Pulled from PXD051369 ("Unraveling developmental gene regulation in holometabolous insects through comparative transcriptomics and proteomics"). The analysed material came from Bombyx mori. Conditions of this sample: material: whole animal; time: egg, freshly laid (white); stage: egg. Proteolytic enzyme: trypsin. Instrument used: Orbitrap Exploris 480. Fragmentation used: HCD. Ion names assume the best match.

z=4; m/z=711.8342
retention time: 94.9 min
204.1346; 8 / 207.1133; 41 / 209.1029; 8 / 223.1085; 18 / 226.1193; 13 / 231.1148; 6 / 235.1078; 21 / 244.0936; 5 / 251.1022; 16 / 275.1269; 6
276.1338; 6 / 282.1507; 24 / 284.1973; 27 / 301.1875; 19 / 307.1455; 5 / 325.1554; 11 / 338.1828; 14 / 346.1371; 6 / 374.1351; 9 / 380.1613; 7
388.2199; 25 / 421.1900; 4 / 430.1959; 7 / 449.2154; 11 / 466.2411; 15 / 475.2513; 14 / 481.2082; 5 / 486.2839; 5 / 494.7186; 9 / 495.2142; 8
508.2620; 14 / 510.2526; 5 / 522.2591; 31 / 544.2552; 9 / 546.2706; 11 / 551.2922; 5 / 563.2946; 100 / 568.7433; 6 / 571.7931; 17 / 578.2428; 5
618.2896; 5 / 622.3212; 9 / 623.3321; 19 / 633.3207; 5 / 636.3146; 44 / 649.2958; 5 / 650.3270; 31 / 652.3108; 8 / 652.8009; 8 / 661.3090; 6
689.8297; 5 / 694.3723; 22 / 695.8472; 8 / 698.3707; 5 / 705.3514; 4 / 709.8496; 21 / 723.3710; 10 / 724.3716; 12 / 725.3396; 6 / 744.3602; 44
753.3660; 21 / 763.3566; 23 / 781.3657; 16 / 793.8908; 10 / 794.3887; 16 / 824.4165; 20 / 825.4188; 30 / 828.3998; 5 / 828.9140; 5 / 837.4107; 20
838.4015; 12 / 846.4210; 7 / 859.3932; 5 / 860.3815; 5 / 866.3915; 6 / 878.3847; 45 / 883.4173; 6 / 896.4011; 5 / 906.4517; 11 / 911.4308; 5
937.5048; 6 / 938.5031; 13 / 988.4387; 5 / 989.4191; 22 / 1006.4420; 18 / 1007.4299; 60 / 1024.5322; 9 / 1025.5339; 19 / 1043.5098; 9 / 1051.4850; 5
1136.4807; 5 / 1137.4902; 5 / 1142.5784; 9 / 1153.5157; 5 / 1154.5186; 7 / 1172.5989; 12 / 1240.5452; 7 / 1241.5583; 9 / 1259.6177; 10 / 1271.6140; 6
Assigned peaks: 338.1828 y2, 466.2411 y3, 563.2946 y4, 282.1507 y4^2, 650.3270 y5, 781.3657 y6, 878.3847 y7, 1006.4420 y8, 1153.5157 y9, 1240.5452 y10, 284.1973 b3, 623.3321 b6, 694.3723 b7, 906.4517 b9, 1043.5098 b10, 522.2591 b10^2, 1142.5784 b11, 571.7931 b11^2, 1271.6140 b12, 636.3146 b12^2, 709.8496 b13^2, 753.3660 b14^2, 846.4210 b16^2, 449.2154 y3-17, 546.2706 y4-17, 763.3566 y6-18, 860.3815 y7-18, 988.4387 y8-18, 989.4191 y8-17, 494.7186 y8-18^2, 495.2142 y8-17^2, 1136.4807 y9-17, 568.7433 y9-17^2, 661.3090 y11-18^2, 744.3602 b14-18^2, 793.8908 b15-18^2, 837.4107 b16-18^2, 207.1133 FS-28 internal, 209.1029 AH internal, 226.1193 PQ internal, 231.1148 VM internal, 235.1078 FS internal, 276.1338 FQ internal, 481.2082 DHVE internal, 794.3887 b15-18^2 isotope, 1137.4902 y9-17 isotope, 1241.5583 y10 isotope
Proposed peptides: {"AIVMAHAPDHVEFSVSFQD(-18.01)MSPQYR": 0.90}
Mods: dehydration on D19; Molecular formula: C127H186N34O37S2; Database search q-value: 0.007; Precursor neutral mass: 2843.308 Da; Residues the ladder does not order: A1-V3, M4-H6, P8-D9, Y24-R25